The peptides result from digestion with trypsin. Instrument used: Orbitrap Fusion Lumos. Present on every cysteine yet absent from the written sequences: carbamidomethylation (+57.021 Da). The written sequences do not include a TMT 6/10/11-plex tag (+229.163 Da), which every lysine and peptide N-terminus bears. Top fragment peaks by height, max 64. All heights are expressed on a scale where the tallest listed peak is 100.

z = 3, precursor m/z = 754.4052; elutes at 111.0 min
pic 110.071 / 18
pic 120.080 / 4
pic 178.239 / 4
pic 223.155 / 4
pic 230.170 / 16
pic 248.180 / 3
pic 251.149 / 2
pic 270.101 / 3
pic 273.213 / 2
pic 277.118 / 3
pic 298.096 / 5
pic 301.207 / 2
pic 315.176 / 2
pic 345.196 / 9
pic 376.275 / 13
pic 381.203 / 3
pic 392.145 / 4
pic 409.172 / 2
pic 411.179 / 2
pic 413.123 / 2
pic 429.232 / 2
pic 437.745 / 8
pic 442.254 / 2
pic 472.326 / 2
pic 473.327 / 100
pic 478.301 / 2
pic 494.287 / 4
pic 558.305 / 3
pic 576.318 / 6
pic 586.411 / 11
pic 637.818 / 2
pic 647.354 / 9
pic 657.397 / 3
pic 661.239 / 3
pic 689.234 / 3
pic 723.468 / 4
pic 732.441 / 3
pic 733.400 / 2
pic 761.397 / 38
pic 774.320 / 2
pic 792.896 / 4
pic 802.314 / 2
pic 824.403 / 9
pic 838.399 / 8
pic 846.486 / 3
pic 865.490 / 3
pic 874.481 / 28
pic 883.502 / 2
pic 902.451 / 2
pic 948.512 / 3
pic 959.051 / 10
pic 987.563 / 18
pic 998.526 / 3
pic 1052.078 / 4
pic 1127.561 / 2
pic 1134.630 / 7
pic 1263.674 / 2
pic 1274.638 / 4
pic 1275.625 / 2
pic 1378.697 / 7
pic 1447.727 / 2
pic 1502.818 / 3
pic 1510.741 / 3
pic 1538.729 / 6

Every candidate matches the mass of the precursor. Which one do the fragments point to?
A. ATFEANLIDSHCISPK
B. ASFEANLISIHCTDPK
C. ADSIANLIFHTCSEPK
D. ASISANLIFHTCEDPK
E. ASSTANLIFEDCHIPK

ASSTANLIFEDCHIPK, option E. Match counts for b and y ions: 3 for A, 3 for B, 3 for C, 3 for D and 21 for E.

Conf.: 0.99
Identified fragments: 376.28 -> y1, 473.33 -> y2, 586.41 -> y3, 723.47 -> y4, 883.50 -> y5, 442.25 -> y5++, 998.53 -> y6, 1127.56 -> y7, 1274.64 -> y8, 637.82 -> y8++, 301.21 -> b1, 576.32 -> b4, 647.35 -> b5, 761.40 -> b6, 874.48 -> b7, 987.56 -> b8, 1134.63 -> b9, 1263.67 -> b10, 1378.70 -> b11, 1538.73 -> b12, 838.40 -> b13++, 558.31 -> b4-H2O, 273.21 -> a1, 733.40 -> a6, 846.49 -> a7, 1510.74 -> a12, 223.16 -> int. HI-CO, 251.15 -> int. HI, 270.10 -> int. CH-CO, 277.12 -> int. FE, 298.10 -> int. CH, 392.15 -> int. FED, 411.18 -> int. CHI, 413.12 -> int. DCH, 110.07 -> imm(H), 120.08 -> imm(F), 230.17 -> tag ion